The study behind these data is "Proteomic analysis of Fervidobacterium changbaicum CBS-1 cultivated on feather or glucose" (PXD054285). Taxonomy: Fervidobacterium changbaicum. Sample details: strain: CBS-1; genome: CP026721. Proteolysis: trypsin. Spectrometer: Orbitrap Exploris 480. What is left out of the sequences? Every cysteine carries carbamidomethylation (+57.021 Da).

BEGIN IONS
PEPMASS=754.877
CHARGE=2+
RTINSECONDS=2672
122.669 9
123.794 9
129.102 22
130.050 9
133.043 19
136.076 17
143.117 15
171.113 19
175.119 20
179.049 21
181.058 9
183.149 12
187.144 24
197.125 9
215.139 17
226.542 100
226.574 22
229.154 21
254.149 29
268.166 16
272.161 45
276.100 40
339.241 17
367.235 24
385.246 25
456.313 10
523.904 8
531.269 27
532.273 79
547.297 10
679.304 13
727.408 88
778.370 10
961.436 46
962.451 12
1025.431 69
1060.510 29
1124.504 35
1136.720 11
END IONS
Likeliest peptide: VATLVSCVM(ox)PNSSK - 0.99
PTMs: oxidation on M9
Elemental formula: C62H109N17O22S2
Share of listed intensity explained: 47%
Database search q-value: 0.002
Source protein: Methionine--tRNA ligase (metG, A0ABX5QQR1)
Position in protein: 456-469
Organism: Fervidobacterium changbaicum
Order taken from the database: V1-A2, S6-C7, P10-K14
Ions assigned: 129.102 y1-H2O, 133.043 C(cam) immonium, 143.117 a2, 171.113 b2, 254.149 b3-H2O, 272.161 b3, 367.235 b4-H2O, 385.246 b4, 532.273 y5, 679.304 y6, 778.370 y7, 961.436 y9-CH4SO, 1025.431 y9, 1060.510 y10-CH4SO, 1124.504 y10